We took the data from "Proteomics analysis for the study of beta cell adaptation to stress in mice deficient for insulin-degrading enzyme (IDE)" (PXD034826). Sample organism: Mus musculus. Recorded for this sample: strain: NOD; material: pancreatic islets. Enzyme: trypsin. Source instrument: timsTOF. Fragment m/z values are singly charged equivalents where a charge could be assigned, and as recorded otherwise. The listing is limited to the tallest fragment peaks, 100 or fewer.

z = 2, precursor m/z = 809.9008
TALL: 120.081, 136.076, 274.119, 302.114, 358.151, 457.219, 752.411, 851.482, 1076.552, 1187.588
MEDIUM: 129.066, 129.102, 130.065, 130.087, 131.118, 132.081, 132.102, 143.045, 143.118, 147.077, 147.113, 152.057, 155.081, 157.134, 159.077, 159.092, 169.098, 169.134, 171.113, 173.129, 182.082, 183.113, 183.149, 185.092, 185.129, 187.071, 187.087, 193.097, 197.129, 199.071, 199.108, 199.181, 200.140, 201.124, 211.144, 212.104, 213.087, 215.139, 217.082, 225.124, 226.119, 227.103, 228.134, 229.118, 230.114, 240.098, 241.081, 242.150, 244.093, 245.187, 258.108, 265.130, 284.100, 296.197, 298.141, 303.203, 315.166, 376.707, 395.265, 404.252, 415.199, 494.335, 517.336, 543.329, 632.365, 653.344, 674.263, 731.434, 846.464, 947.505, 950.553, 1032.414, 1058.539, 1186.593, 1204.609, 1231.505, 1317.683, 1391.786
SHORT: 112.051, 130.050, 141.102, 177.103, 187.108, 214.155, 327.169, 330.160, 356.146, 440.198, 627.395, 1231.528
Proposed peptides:
#1 DWLQETDVDLTGVK, 0.99
Modified residues: none
Cleavages seen: 11 of 13
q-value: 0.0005
Organism: Mus musculus
Termini: one end was not made by the enzyme
Identified fragments:
302.114: b2
274.119: a2
1076.552: y10
1187.588: y11-NH3
947.505: y9
1204.609: y11
129.102: y1-H2O
284.100: b2-H2O
159.092: immonium W
147.113: y1
404.252: y4
632.365: y6
415.199: b3
1186.593: y11-H2O
846.464: y8
517.336: y5
731.434: y7
303.203: y3
1317.683: y12
130.087: y1-NH3
1058.539: y10-H2O